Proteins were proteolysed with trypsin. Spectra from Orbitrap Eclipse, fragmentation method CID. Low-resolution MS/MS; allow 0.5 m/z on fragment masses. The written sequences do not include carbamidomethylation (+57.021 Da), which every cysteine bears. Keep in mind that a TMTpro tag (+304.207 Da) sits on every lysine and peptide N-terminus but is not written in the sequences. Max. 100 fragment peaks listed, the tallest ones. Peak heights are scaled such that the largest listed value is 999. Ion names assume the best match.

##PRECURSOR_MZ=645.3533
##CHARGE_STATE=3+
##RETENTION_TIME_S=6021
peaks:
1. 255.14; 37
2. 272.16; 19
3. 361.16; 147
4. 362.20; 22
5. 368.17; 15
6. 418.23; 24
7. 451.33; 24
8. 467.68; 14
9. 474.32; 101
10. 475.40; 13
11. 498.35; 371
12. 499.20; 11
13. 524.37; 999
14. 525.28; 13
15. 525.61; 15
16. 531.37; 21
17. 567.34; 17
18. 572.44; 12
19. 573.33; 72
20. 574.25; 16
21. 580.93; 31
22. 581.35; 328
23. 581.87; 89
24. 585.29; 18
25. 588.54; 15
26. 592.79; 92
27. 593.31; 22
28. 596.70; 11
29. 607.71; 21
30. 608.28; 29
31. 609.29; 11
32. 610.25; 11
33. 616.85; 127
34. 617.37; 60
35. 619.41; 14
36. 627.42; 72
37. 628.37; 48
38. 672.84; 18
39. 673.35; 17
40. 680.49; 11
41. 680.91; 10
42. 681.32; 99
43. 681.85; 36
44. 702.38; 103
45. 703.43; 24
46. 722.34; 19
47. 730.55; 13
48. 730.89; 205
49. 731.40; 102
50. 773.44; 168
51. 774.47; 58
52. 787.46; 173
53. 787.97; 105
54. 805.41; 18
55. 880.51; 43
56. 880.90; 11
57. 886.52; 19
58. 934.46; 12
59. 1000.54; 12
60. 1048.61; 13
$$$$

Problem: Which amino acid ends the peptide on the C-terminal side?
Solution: R, that is, arginine.

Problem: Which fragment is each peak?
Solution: 361.16 -> y2 | 474.32 -> y3 | 573.33 -> y4 | 702.38 -> y5 | 773.44 -> y6 | 886.52 -> y7 | 418.23 -> b1 | 531.37 -> b2 | 524.37 -> b7++ | 581.35 -> b8++ | 616.85 -> b9++ | 681.32 -> b10++ | 730.89 -> b11++ | 880.51 -> b13++ | 627.42 -> b4-H2O | 787.46 -> b5-H2O or b12++ | 362.20 -> y2 isotope | 475.40 -> y3 isotope | 574.25 -> y4 isotope | 703.43 -> y5 isotope | 774.47 -> y6 isotope

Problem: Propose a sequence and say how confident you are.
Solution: LLGGCENLAEVLWR
ID confidence: confident, 99%

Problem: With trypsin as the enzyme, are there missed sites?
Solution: No missed sites.